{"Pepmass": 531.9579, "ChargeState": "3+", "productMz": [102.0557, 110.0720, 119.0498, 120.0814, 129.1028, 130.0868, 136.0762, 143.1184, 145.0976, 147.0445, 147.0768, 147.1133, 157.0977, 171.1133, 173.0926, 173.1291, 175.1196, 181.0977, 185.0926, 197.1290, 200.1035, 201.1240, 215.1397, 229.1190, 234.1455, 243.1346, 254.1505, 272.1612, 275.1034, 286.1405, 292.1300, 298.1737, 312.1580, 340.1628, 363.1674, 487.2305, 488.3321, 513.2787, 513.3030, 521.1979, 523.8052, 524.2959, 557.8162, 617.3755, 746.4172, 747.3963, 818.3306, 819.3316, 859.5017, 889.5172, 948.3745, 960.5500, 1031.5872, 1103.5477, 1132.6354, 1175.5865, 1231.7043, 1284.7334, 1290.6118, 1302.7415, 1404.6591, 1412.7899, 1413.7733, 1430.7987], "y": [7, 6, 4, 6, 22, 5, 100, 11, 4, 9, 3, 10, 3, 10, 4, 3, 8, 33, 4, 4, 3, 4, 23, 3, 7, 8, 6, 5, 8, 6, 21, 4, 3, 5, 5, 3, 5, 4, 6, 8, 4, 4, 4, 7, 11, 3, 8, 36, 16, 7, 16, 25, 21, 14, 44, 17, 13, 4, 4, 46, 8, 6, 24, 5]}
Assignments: 147.1133 (y1+); 488.3321 (y3+); 617.3755 (y4+); 746.4172 (y5+); 859.5017 (y6+); 960.5500 (y7+); 1031.5872 (y8+); 1132.6354 (y9+); 1231.7043 (y10+); 1302.7415 (y11+); 1430.7987 (y12+); 292.1300 (b2+); 363.1674 (b3+); 129.1028 (y1-H2O+); 130.0868 (y1-NH3+); 557.8162 (y9-H2O++); 1284.7334 (y11-H2O+); 1412.7899 (y12-H2O+); 1413.7733 (y12-NH3+); 275.1034 (b2-NH3+); 143.1184 (AV-CO internal); 145.0976 (TA-CO internal); 171.1133 (AV internal); 173.0926 (TA internal); 173.1291 (VT-CO internal); 197.1290 (TL-H2O internal); 200.1035 (QA internal); 201.1240 (VT internal); 215.1397 (TL internal); 243.1346 (LE internal); 254.1505 (AVT-H2O internal); 272.1612 (AVT internal); 102.0557 (imm E); 136.0762 (imm Y)
First choice: YQAVTATLEEK[Carbamidomethyl]RK (prob. 70%)

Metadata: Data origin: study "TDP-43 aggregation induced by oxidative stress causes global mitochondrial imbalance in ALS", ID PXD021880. The sample analysed here came from Mus musculus. Proteins were proteolysed with trypsin. Spectra from Q Exactive HF. Processing: isotope clusters collapsed and converted to charge 1; other peaks left as measured.